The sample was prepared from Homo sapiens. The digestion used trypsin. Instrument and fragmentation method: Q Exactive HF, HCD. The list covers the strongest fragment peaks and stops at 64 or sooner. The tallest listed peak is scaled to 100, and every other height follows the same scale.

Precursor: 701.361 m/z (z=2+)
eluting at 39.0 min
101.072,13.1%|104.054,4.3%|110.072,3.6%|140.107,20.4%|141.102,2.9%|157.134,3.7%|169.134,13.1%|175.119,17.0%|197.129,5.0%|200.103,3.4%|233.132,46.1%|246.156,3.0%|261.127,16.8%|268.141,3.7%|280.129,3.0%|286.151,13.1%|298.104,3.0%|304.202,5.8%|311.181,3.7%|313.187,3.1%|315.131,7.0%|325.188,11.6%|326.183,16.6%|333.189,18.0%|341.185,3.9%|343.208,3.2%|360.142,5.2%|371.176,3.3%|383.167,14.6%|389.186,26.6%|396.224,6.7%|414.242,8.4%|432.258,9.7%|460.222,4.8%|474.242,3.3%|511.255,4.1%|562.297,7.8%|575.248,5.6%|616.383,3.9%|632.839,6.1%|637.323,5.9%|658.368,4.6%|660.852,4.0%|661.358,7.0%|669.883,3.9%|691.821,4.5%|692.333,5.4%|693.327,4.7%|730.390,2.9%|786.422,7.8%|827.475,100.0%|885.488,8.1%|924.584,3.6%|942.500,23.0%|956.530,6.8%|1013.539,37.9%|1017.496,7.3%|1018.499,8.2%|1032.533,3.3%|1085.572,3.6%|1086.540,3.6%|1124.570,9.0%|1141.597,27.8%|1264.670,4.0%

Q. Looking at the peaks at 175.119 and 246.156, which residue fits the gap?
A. With a residue mass of 71.037, alanine (A) matches the gap of 71.037.

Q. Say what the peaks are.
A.
175.12  y1
246.16  y2
333.19  y3
432.26  y4
616.38  y5
827.48  y7
414.24  y7++
942.50  y8
1013.54  y9
1141.60  y10
261.13  b2
389.19  b3
460.22  b4
575.25  b5
1124.57  y10-NH3
562.30  y10-H2O++
197.13  b2-CH4SO
325.19  b3-CH4SO
371.18  b3-H2O
396.22  b4-CH4SO
511.26  b5-CH4SO
233.13  a2
200.10  internal QA
313.19  internal LQA
315.13  internal QAD
101.07  immonium Q
104.05  immonium M

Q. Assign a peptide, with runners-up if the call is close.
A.
1) M(+15.99)LQADPNK(+56.03)VSAR (0.90)

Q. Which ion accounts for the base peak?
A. The identity of the m/z 827.475 peak is y7: the last 7 residues (PNKVSAR), charge 1+.

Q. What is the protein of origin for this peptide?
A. RNA-splicing ligase RtcB homolog (RTCB, Q9Y3I0), residues 199 to 210.